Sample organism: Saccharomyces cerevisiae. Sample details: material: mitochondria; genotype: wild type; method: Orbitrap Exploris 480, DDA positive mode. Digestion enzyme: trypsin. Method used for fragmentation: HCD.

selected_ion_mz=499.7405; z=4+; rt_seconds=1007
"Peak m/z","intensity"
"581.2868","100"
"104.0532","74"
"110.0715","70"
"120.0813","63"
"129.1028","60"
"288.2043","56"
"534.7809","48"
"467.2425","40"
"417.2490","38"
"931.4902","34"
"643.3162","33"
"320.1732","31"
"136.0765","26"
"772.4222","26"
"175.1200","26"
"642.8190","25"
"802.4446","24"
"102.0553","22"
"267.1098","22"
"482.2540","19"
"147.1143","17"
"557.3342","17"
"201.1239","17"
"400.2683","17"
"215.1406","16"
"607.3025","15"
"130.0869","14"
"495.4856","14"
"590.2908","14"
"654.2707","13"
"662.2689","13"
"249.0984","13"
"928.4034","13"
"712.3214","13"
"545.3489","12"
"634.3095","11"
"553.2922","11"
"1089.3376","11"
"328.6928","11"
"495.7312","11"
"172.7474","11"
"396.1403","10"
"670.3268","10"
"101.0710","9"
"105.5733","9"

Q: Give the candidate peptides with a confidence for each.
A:
* RYFNMSEHEEQKELR	secure

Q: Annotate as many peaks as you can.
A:
- 581.29: b4
- 104.05: immonium M
- 110.07: immonium H
- 120.08: immonium F
- 288.20: y2
- 534.78: y8++
- 467.24: b3
- 417.25: y3
- 931.49: y7
- 643.32: y10++ 13C
- 320.17: b2
- 136.08: immonium Y
- 175.12: y1
- 642.82: y10++
- 802.44: y6
- 102.06: immonium E
- 267.11: int EH
- 495.49: parent-NH3++++
- 590.29: y9-H2O++
- 249.10: int EH-H2O
- 928.40: b7
- 712.32: b5
- 545.35: y4
- 634.31: y10-NH3++
- 553.29: a4
- 328.69: y5-NH3++
- 101.07: immonium Q